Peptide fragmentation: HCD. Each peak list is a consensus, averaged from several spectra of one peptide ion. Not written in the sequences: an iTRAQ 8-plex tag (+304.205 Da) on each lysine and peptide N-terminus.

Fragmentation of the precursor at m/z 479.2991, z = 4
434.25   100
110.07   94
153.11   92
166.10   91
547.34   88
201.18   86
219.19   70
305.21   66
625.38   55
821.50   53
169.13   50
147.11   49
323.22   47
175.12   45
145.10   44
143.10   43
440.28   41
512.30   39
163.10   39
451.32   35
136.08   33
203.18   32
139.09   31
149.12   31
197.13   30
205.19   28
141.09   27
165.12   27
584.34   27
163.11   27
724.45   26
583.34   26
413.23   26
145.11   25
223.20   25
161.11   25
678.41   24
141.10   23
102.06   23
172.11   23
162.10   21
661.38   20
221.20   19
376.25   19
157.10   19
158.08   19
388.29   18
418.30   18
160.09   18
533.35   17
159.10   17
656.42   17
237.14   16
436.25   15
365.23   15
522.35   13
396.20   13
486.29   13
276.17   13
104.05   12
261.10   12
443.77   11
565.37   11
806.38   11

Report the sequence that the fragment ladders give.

The uncharged mass of the precursor at m/z 479.2991 (4+) is 1913.167 Da.

From the C-terminus, the y series, with water plus one proton (19.018) as its origin:
y1 175.12: +156.10 = R
y2 276.17: +101.05 = T
y3 413.23: +137.06 = H
y4 512.30: +99.07 = V
y5 625.38: +113.08 = L/I
y6 724.45: +99.07 = V
y7 821.50: +97.05 = P
What is left from the last y ion to MH+: 1092.67 = an open gap

Stepping through the b ions from the N-terminus, beginning from a proton (1.007):
b1 434.25: +433.24 = E with the terminal +304.21
b2 547.34: +113.09 = L/I
b3 661.38: +114.04 = N

Given the precursor mass, the b ion at 661.38 and the y ion at 821.50 break bonds that are 432.30 apart: K(+304.21)

ELNKPVIVHTR, calculated mass 1913.167 Da, is the peptide that was matched. The mass differences alone cannot distinguish L from I.

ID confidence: confident
Ion assignments: [(175.12, "y1"), (276.17, "y2"), (413.23, "y3"), (512.30, "y4"), (625.38, "y5"), (724.45, "y6"), (821.50, "y7"), (434.25, "b1"), (547.34, "b2"), (661.38, "b3"), (396.20, "y3-NH3"), (102.06, "imm. E"), (110.07, "imm. H"), (305.21, "tag ion")]